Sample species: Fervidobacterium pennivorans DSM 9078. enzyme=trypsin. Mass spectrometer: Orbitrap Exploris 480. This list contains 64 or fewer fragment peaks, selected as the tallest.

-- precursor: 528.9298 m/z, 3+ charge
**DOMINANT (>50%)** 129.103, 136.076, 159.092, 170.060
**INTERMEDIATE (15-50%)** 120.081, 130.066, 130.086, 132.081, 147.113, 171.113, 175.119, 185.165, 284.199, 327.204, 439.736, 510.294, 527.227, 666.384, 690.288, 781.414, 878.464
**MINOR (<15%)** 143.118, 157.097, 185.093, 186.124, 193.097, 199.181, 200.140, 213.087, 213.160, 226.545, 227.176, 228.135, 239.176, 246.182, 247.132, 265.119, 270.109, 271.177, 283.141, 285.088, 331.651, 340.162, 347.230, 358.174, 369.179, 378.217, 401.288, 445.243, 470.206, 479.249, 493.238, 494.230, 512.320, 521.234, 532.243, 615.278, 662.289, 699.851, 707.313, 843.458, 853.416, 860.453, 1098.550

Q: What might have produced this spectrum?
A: WDGKGYPDGVYTVK - 0.99

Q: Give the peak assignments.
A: 129.103 [y1-H2O], 130.086 [y1-NH3], 136.076 [Imm-Y], 147.113 [y1], 157.097 [int(GV)], 159.092 [Imm-W], 185.093 [int(PD-CO)], 186.124 [int(GK)], 213.087 [int(PD)], 246.182 [y2], 265.119 [int(YT)], 270.109 [int(PDG)], 347.230 [y3], 358.174 [int(DGKG)], 369.179 [int(PDGV)], 439.736 [y8++], 470.206 [b4-NH3], 510.294 [y4], 527.227 [b5-NH3], 532.243 [int(PDGVY)], 666.384 [y6], 690.288 [b6-NH3], 699.851 [y13++], 707.313 [b6], 781.414 [y7], 860.453 [y8-H2O], 878.464 [y8], 1098.550 [y10]

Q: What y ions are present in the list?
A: y1, y2, y3, y4, y6, y7, y8, y10 and y13.

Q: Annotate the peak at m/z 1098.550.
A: It is y10 at m/z 1098.550: the last 10 residues (GYPDGVYTVK), charge 1+.

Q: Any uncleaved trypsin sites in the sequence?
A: The peptide has 1, after K4.